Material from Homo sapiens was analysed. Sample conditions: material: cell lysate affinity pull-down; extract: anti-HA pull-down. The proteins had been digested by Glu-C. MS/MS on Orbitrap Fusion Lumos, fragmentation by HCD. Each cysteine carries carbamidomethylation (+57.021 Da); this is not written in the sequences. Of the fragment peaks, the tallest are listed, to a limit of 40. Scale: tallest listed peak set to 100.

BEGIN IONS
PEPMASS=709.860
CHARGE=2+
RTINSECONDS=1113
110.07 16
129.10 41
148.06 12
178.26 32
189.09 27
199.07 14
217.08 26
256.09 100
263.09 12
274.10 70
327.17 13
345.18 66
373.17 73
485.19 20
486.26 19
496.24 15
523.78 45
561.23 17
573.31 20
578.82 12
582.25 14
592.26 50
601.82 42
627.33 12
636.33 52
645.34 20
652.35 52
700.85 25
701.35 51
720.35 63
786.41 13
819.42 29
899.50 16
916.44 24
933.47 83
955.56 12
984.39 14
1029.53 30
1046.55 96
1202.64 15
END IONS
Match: DTGVLNVKKNSDE [99%]
Modifications: none; Monoisotopic mass: 1417.7049 Da; Intensity explained: 83%; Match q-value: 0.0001; Neutral mass: 1417.705 Da
Fragment assignments:
148.06	y1
263.09	y2
592.26	y5
720.35	y6
819.42	y7
933.47	y8
1046.55	y9
523.78	y9++
573.31	y10++
1202.64	y11
601.82	y11++
652.35	y12++
217.08	b2
274.10	b3
373.17	b4
486.26	b5
955.56	b9
578.82	b11++
636.33	b12++
916.44	y8-NH3
1029.53	y9-NH3
199.07	b2-H2O
256.09	b3-H2O
627.33	b12-H2O++
189.09	a2
345.18	a4
700.85	precursor-H2O++
701.35	precursor-NH3++